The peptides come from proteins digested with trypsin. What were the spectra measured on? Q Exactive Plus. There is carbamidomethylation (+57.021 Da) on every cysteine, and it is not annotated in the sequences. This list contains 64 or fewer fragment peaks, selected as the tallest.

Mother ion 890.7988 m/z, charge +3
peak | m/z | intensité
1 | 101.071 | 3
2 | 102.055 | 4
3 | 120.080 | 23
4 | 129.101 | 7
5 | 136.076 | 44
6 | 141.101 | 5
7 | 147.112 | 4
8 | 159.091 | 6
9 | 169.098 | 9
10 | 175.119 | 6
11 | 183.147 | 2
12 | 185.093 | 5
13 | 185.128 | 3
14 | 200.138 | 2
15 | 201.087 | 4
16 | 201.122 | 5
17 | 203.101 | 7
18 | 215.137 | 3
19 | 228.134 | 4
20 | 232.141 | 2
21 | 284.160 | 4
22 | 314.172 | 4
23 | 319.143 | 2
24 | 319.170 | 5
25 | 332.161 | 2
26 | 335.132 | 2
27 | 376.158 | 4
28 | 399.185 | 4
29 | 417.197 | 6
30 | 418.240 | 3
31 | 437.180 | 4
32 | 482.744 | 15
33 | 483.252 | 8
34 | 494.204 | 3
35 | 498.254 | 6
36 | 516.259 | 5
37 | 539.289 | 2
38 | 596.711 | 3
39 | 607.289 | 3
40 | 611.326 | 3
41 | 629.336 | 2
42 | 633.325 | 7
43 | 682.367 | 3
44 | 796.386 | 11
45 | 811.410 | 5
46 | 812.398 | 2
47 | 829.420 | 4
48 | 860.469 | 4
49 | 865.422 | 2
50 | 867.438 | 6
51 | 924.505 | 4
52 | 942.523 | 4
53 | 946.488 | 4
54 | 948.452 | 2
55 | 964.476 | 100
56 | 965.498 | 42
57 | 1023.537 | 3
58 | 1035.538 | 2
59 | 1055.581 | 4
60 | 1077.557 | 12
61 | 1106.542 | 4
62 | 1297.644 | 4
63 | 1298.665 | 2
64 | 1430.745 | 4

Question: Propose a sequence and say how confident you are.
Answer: TTVDVIAELLGFNGYIPAYNTVSGR, almost certain, 99%

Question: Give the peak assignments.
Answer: {"102.06": "imm E", "120.08": "imm F", "136.08": "imm Y", "141.10": "internal-PA-CO", "169.10": "internal-PA", "175.12": "y1", "185.09": "b2-H2O", "185.13": "internal-IA", "201.09": "internal-AE", "201.12": "internal-TV", "203.10": "b2", "232.14": "y2", "284.16": "b3-H2O", "314.17": "internal-VDV", "319.17": "y3", "332.16": "internal-PAY", "335.13": "internal-NGY", "376.16": "internal-GFNG", "399.19": "b4-H2O", "417.20": "b4", "418.24": "y4", "482.74": "y9 2+", "498.25": "b5-H2O", "516.26": "b5", "539.29": "y10 2+", "611.33": "b6-H2O", "629.34": "b6", "633.33": "y6", "682.37": "b7-H2O", "796.39": "y7", "811.41": "b8-H2O", "829.42": "b8", "867.44": "y8", "924.51": "b9-H2O", "942.52": "b9", "946.49": "y9-H2O", "964.48": "y9", "1055.58": "b10", "1077.56": "y10", "1297.64": "y12", "1430.75": "b14"}

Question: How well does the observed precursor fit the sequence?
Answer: Against the calculated m/z of 890.7973, the error is +1.7 ppm.

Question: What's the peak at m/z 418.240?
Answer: The ion y4 gives the peak at m/z 418.240; it corresponds to the last 4 residues (VSGR), charge 1+.